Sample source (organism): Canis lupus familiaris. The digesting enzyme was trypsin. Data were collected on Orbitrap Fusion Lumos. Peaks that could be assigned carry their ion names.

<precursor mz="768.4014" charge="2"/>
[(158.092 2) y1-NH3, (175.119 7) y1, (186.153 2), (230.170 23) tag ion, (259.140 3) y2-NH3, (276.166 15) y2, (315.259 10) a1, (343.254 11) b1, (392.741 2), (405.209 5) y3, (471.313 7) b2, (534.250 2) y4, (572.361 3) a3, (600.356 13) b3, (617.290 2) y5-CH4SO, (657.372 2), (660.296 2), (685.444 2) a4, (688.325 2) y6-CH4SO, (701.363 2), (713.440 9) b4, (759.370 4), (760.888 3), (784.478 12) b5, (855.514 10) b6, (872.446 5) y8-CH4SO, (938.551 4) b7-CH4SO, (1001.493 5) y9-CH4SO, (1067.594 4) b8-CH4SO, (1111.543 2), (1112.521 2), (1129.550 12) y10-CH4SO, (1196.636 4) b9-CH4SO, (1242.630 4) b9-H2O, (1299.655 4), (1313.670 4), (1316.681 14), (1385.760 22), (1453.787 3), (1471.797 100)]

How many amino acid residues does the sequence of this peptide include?
Its length is 11 residues.

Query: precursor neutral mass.
M = (m/z − 1.00728) × 2 = 1534.788 Da.

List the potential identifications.
[+229.1629]-IQELAAM[+15.9949]EETR
Reliability: 0.99
Next best: none in contention

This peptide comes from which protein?
Pleckstrin homology like domain family B member 2 (PHLDB2, A0A8P0PH33), residues 670 to 680; the same sequence is also encoded elsewhere (other genes: 3).

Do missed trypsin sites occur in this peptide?
Zero.

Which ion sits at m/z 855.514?
The m/z 855.514 peak is b6, meaning the first 6 residues (IQELAA), charge 1+.